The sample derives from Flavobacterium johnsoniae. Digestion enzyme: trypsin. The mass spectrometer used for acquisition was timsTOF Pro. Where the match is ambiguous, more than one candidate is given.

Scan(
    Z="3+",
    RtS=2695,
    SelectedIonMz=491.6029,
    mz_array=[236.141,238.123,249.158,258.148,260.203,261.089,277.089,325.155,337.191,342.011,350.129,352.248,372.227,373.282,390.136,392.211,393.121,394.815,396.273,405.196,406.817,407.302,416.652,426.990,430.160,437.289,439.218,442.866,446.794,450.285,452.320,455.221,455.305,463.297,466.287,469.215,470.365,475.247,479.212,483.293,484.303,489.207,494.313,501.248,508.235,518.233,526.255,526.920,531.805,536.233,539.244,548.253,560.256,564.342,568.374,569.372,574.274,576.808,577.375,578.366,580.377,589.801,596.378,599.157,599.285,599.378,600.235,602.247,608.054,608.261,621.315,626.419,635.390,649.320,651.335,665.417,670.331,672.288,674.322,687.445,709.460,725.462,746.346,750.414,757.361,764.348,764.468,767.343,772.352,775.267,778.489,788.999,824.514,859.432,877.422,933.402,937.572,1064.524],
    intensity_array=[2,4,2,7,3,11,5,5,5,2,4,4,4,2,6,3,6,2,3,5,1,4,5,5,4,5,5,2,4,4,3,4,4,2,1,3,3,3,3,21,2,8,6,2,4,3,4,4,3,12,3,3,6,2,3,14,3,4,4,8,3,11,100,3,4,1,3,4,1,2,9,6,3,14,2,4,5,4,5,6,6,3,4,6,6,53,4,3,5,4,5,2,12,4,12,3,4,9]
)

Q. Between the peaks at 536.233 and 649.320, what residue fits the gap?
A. Gap: 113.087 | Match: leucine or isoleucine (L/I) | Residue mass: 113.084

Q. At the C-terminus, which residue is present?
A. Lysine (K)

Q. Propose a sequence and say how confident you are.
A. KPLGSILDLMEEK [high, 99%]

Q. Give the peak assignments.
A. 405.196 (y(3)) | 536.233 (y(4)) | 649.320 (y(5)) | 764.348 (y(6)) | 877.422 (y(7)) | 439.218 (y(7) 2+) | 483.293 (b(5)) | 596.378 (b(6)) | 709.460 (b(7)) | 937.572 (b(9)) | 258.148 (y(2)-H2O) | 518.233 (y(4)-H2O) | 746.346 (y(6)-H2O) | 859.432 (y(7)-H2O) | 578.366 (b(6)-H2O) | 261.089 (int. ME)

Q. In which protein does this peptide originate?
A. CarboxypepD_reg-like domain-containing protein (SAMN05444388_102348, A0A1M5J1J0), residues 41 to 53.

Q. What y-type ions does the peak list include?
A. y3, y4, y5, y6 and y7.

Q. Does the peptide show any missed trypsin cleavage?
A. Zero missed sites.

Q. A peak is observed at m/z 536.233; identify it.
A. The identity of the m/z 536.233 peak is y(4): the last 4 residues (MEEK), charge 1+.